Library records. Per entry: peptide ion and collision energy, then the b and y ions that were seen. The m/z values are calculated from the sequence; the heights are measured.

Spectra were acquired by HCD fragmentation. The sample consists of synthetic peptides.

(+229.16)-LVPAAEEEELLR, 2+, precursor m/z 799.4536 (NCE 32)
1156.584=100 "y10" | 442.323=86 "b2" | 343.254=64 "b1" | 1255.653=24 "y11" | 175.119=15 "y1" | 1197.620=10 "b9" | 530.330=9 "y4" | 401.287=8 "y3" |
659.372=8 "y5" | 788.415=8 "y6" | 810.492=8 "b6" | 939.535=7 "b7" | 681.450=6 "b5" | 1068.578=6 "b8" | 1059.532=5 "y9" | 1310.704=5 "b10" |
578.796=4 "y10^2+" | 610.413=4 "b4" | 988.495=4 "y8" | 1423.788=4 "b11" | 917.457=3 "y7" | 628.330=2 "y11^2+" | 288.203=1 "y2"

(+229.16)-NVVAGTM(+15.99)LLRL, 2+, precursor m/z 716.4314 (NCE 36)
344.213=100 "b1" | 443.282=76 "b2" | 542.350=58 "b3" | 613.387=28 "b4" | 771.456=18 "b6" | 670.409=16 "b5" | 288.203=10 "y2" | 650.884=10 "b10^2+" |
918.492=9 "b7" | 401.287=7 "y3" | 890.513=6 "y8" | 989.581=6 "y9" | 1031.576=4 "b8" | 819.476=3 "y7" | 1088.650=3 "y10" | 661.407=1 "y5" |
1144.660=1 "b9"

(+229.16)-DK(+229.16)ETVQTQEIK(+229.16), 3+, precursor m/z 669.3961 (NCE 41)
376.276=100 "y1" | 466.776=74 "b4^2+" | 489.360=64 "y2" | 580.340=58 "b6^2+" | 618.402=42 "y3" | 847.509=42 "y5" | 416.252=39 "b3^2+" | 516.310=36 "b5^2+" |
345.197=33 "b1" | 746.461=30 "y4" | 831.498=26 "b3" | 759.414=20 "b9^2+" | 932.545=20 "b4" | 694.893=17 "b8^2+" | 630.864=14 "b7^2+" | 1031.614=14 "b5" |
1159.672=13 "b6" | 1074.636=8 "y7" | 1175.683=5 "y8" | 1388.779=5 "b8" | 351.731=3 "b2^2+" | 588.345=3 "y8^2+" | 702.455=3 "b2" | 1517.821=3 "b9"

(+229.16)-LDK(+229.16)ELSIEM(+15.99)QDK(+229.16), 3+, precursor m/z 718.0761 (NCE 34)
376.276=100 "y1" | 572.853=86 "b6^2+" | 693.916=77 "b8^2+" | 472.794=54 "b4^2+" | 529.337=46 "b5^2+" | 458.281=43 "b2" | 629.395=40 "b7^2+" | 491.303=28 "y2" |
619.361=28 "y3" | 343.254=16 "b1" | 408.273=10 "b3^2+" | 766.397=8 "y4" | 888.976=8 "b11^2+" | 1144.698=8 "b6" | 767.434=7 "b9^2+" | 847.974=5 "y10^2+" |
895.439=5 "y5" | 383.702=4 "y4^2+" | 310.184=3 "y3^2+" | 905.487=3 "y11^2+" | 1057.666=3 "b5" | 1095.555=3 "y7" | 1257.782=3 "b7" | 448.223=2 "y5^2+" |
1386.824=2 "b8" | 548.281=1 "y7^2+" | 1008.523=1 "y6"

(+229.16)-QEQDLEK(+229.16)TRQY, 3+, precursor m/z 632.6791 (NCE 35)
583.840=100 "y7^2+" | 730.357=73 "b4" | 665.374=18 "b7^2+" | 487.271=14 "b2" | 462.777=13 "y5^2+" | 769.904=13 "y10^2+" | 358.229=11 "b1" | 615.330=9 "b3" |
705.383=9 "y9^2+" | 715.898=8 "b8^2+" | 972.484=7 "b6" | 182.081=4 "y1" | 466.241=4 "y3" | 527.298=4 "y6^2+" | 567.289=4 "y4" | 843.441=4 "b5" |
310.140=3 "y2" | 641.354=3 "y8^2+" | 924.546=2 "y5"

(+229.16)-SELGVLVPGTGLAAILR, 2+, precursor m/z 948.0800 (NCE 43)
446.245=100 "b2" | 616.350=98 "b4" | 715.419=84 "b5" | 175.119=60 "y1" | 828.503=60 "b6" | 968.589=53 "y10" | 317.202=41 "b1" | 927.571=34 "b7" |
559.329=33 "b3" | 1180.741=15 "y12" | 1067.657=13 "y11" | 1336.831=13 "y14" | 288.203=11 "y2" | 472.324=8 "y4" | 1449.915=7 "y15" | 543.361=6 "y5" |
713.467=6 "y7" | 401.287=5 "y3" | 871.536=4 "y9" | 1279.810=4 "y13" | 656.445=3 "y6" | 814.515=3 "y8" | 1578.958=2 "y16" | 1239.715=1 "b11" |
1721.041=1 "b16"

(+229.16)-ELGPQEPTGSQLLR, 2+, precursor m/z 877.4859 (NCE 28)
871.500=100 "y8" | 883.472=100 "b6" | 472.297=75 "b2" | 359.213=73 "b1" | 1282.675=63 "y12" | 529.318=55 "b3" | 1225.654=38 "y11" | 175.119=36 "y1" |
1395.759=32 "y13" | 754.430=25 "b5" | 1000.542=13 "y9" | 698.383=9 "y13^2+" | 673.399=8 "y6" | 1579.853=8 "b13" | 288.203=7 "y2" | 1081.573=7 "b8" |
401.287=6 "y3" | 613.330=6 "y11^2+"

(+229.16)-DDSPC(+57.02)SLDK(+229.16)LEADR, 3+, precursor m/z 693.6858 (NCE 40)
175.119=100 "y1" | 460.224=82 "b2" | 547.256=52 "b3" | 480.787=50 "y6^2+" | 361.183=29 "y3" | 345.197=25 "b1" | 1119.483=24 "b8" | 810.417=22 "y12^2+" |
952.969=18 "b13^2+" | 738.874=15 "b9^2+" | 766.901=15 "y11^2+" | 891.372=11 "b6" | 603.310=9 "y5" | 490.226=8 "y4" | 859.937=8 "b11^2+" | 867.930=8 "y13^2+" |
795.416=7 "b10^2+" | 804.340=6 "b5" | 290.146=5 "y2" | 1004.456=5 "b7" | 1075.594=5 "y7" | 538.301=4 "y7^2+" | 638.359=4 "y9^2+" | 718.374=3 "y10^2+" |
1275.711=3 "y9" | 1532.794=3 "y11" | 594.843=2 "y8^2+" | 644.309=2 "b4" | 895.456=2 "b12^2+" | 1188.679=2 "y8" | 1435.741=2 "y10"

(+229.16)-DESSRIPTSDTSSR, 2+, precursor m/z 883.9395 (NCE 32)
711.845=100 "y13^2+" | 450.231=69 "y4" | 1317.648=52 "b10" | 850.390=19 "y8" | 175.119=13 "y1" | 647.323=13 "y12^2+" | 804.405=7 "b5" | 963.474=7 "y9" |
796.884=6 "b13^2+" | 917.489=6 "b6" | 345.197=5 "b1" | 474.240=5 "b2" | 659.328=4 "b10^2+" | 349.183=3 "y3" | 262.151=2 "y2" | 1293.639=2 "y12" |
1422.682=2 "y13" | 1592.760=2 "b13" | 561.272=1 "b3" | 565.258=1 "y5" | 753.368=1 "b12^2+"

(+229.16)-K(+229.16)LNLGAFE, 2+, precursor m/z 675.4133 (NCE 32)
528.352=100 "b6^2+" | 492.834=65 "b5^2+" | 601.887=46 "b7^2+" | 464.323=21 "b4^2+" | 295.129=18 "y2" | 587.428=6 "b1" | 1055.698=6 "b6" | 814.555=5 "b3" |
984.661=5 "b5" | 148.060=4 "y1" | 700.512=3 "b2" | 927.639=2 "b4" | 536.271=1 "y5"

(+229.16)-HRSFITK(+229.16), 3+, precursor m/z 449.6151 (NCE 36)
477.323=100 "y2" | 376.276=90 "y1" | 590.407=28 "y3" | 824.508=19 "y5" | 262.169=15 "b2^2+" | 737.476=11 "y4" | 367.229=10 "b1" | 379.219=10 "b4^2+" |
305.685=8 "b3^2+" | 435.761=8 "b5^2+" | 490.808=8 "y6^2+" | 523.330=8 "b2" | 486.285=7 "b6^2+" | 610.362=5 "b3" | 757.431=5 "b4" | 870.515=4 "b5" |
239.165=2 "y2^2+" | 184.118=1 "b1^2+" | 971.562=1 "b6"